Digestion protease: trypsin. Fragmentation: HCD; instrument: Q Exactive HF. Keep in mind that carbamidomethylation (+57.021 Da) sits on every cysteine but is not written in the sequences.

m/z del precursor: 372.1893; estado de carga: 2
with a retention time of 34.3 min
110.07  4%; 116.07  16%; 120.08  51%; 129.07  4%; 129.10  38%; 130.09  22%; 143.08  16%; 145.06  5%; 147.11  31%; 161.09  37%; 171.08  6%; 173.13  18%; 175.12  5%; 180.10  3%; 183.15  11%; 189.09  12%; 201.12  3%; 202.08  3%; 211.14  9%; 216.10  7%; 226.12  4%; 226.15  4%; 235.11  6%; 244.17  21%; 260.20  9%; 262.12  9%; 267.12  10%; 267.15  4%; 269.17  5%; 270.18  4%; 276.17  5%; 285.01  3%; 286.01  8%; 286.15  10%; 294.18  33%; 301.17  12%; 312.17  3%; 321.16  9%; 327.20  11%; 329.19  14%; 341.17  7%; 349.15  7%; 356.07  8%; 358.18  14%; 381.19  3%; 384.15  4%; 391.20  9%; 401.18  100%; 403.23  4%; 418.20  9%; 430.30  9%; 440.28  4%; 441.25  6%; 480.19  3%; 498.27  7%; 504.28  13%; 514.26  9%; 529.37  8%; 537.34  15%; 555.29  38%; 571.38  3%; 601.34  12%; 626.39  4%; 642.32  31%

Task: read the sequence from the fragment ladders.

At charge 2+, a precursor m/z of 372.1893 gives a neutral mass of 742.364 Da.

Starting from water plus a proton (19.018), the y series reads from the C-terminus:
y1 147.11: +128.09 = K
y2 294.18: +147.07 = F
y3 441.25: +147.07 = F
y4 498.27: +57.02 = G
y5 555.29: +57.02 = G
y6 642.32: +87.03 = S
Last y ion to MH+: 101.05 = T

The assignment is TSGGFFK, and calculation gives its mass as 742.365 Da.

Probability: 0.99
Assigned peaks: 120.08 immonium F; 129.10 y1-H2O; 555.29 y5; 161.09 a2; 294.18 y2; 642.32 y6; 147.11 y1; 130.09 y1-NH3; 189.09 b2; 262.12 GGF internal; 498.27 y4; 349.15 SGGF internal; 171.08 b2-H2O; 441.25 y3; 276.17 y2-H2O; 202.08 SGG internal